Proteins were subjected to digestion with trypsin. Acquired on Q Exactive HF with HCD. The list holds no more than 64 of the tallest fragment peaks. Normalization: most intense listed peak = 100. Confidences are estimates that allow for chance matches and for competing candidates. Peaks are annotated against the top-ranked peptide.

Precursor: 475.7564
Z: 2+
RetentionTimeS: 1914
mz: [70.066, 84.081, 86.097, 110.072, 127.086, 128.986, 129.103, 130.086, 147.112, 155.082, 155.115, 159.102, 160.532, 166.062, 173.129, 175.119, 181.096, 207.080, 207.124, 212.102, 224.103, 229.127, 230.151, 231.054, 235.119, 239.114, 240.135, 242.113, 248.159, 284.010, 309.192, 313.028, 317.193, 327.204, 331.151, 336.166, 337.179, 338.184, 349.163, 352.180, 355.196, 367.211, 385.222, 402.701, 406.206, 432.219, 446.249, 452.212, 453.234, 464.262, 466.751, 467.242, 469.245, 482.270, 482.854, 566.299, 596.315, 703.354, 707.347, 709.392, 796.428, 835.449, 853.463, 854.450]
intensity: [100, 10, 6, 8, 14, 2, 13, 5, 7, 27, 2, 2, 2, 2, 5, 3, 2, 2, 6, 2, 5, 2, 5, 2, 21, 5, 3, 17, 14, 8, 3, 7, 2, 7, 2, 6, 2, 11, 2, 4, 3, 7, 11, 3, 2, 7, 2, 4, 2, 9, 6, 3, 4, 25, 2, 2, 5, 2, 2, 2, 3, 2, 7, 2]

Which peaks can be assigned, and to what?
[(147.112, "y1"), (248.159, "y2"), (385.222, "y3"), (482.270, "y4"), (596.315, "y5"), (709.392, "y6"), (796.428, "y7"), (853.463, "y8"), (155.082, "b2"), (242.113, "b3"), (355.196, "b4"), (469.245, "b5"), (566.299, "b6"), (703.354, "b7"), (352.180, "b7++"), (402.701, "b8++"), (129.103, "y1-H2O"), (130.086, "y1-NH3"), (230.151, "y2-H2O"), (367.211, "y3-H2O"), (464.262, "y4-H2O"), (835.449, "y8-H2O"), (224.103, "b3-H2O"), (452.212, "b5-NH3"), (127.086, "a2"), (327.204, "a4"), (466.751, "parent-H2O++"), (467.242, "parent-NH3++"), (207.124, "internal PH-CO"), (212.102, "internal NP"), (235.119, "internal PH"), (239.114, "internal HT"), (336.166, "internal PHT"), (349.163, "internal NPH"), (70.066, "imm P"), (84.081, "imm K-NH3"), (86.097, "imm L/I"), (110.072, "imm H")]

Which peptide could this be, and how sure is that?
  PGSINPHTK: 99%

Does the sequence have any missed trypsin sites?
No site was missed.

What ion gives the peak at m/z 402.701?
At m/z 402.701: b8++, corresponding to the first 8 residues (PGSINPHT), charge 2+.

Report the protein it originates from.
Elongation factor Tu (tuf, Q04N79, Streptococcus pneumoniae), residues 300 to 308.

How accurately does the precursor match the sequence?
Calculated m/z: 475.7563; error: +0.1 ppm.